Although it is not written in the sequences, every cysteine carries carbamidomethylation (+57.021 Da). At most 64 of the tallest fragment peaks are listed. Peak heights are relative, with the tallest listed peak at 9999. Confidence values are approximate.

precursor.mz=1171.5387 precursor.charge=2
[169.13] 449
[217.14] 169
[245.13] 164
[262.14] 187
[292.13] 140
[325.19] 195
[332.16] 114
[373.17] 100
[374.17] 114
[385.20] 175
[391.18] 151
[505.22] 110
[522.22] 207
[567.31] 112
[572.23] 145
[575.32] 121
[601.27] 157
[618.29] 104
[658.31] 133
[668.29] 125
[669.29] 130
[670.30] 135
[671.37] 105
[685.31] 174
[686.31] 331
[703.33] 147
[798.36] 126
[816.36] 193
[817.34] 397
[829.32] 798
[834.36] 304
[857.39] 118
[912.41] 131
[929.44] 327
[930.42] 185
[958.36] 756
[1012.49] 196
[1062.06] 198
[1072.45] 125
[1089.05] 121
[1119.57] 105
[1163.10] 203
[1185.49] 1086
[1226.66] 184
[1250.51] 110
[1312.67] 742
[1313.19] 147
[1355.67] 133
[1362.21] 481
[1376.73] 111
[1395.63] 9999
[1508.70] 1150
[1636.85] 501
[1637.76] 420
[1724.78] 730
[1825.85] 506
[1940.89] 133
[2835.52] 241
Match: LMSANTSEIPINIECFMEDK
ID confidence: 0.99
Also possible: none
Cleavages seen: 14 of 19
Observed mass: 2341.063 Da
Peak labels: a2 at 217.14, b2 at 245.13, y2 at 262.14, int. PIN at 325.19, b3 at 332.16, y3-H2O at 373.17, int. SANT at 374.17, b4-H2O at 385.20, y3 at 391.18, y4 at 522.22, int. PINIE at 567.31, b6-NH3 at 601.27, b6 at 618.29, y5 at 669.29, b8-H2O at 816.36, b8-NH3 at 817.34, y6 at 829.32, b8 at 834.36, b9-H2O at 929.44, b9-NH3 at 930.42, y7 at 958.36, y9 at 1185.49, y11 at 1395.63, y12 at 1508.70, y13 at 1637.76, y14 at 1724.78, y15 at 1825.85

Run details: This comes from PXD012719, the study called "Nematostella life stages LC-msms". The origin of the sample is Nematostella vectensis. Protease used: trypsin. Tandem mass spectra were obtained on Q Exactive. These are deconvoluted peaks, so an ion of higher charge, the precursor included, can appear at its 1+ m/z.